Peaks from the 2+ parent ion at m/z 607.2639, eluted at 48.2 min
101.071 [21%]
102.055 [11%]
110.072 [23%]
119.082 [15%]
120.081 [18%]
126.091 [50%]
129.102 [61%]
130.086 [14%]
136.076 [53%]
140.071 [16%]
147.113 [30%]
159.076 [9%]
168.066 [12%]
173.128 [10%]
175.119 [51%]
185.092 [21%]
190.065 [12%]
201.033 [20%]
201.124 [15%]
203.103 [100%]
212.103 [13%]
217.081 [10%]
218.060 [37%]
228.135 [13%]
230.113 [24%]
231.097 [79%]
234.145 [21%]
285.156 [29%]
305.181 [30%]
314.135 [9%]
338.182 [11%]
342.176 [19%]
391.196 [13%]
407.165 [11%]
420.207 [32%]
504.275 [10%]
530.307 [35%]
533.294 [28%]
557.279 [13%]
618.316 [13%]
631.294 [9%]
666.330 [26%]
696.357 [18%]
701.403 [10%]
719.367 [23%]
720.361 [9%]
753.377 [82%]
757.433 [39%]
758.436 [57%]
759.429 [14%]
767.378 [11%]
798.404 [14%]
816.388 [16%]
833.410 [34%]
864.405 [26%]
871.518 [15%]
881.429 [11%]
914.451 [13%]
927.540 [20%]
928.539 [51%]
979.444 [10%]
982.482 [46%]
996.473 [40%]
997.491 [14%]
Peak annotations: 136.076 -> imm(Y); 175.119 -> y1; 190.065 -> a2; 218.060 -> b2; 391.196 -> y3; 504.275 -> y4; 618.316 -> y5; 719.367 -> y6; 816.388 -> y7-NH3; 833.410 -> y7; 979.444 -> y8-NH3; 996.473 -> y8
Candidate: GC(cam)YNTNLTDR
Reliability: secure
Close rivals: n/a
Modified residues: carbamidomethylation on C2
Calculated mass: 1212.5193 Da
Backbone bonds with an ion: 7 of 9
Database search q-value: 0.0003
Precursor neutral mass: 1212.513 Da
Stretches of unproven order: G1-C2, T8-D9

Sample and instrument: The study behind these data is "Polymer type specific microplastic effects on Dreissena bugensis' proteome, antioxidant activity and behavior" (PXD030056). In terms of species, the sample is from Dreissena rostriformis bugensis. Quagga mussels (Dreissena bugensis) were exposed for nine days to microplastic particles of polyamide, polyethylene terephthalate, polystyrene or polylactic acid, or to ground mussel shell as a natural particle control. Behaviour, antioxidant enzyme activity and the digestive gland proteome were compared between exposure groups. Proteolytic enzyme: trypsin. For these measurements the instrument was Q Exactive HF-X.